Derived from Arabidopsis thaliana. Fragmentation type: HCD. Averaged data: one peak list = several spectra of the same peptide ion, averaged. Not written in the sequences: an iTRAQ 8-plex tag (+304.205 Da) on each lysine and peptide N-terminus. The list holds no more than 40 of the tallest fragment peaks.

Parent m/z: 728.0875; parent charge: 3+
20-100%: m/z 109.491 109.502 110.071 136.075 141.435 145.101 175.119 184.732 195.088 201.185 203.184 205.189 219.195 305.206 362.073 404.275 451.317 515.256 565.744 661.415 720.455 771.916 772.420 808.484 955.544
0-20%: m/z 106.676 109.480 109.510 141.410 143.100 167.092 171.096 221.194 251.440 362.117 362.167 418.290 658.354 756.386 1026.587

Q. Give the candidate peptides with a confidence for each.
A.
  VSGLFFAIGHEPATK: secure

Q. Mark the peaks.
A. 110.07 Imm-H, 305.21 whole tag, 404.28 b1, 451.32 y1, 661.42 b4, 720.46 y4, 808.48 b5, 955.54 b6, 1026.59 b7

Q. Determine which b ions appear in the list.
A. b1, b4, b5, b6 and b7.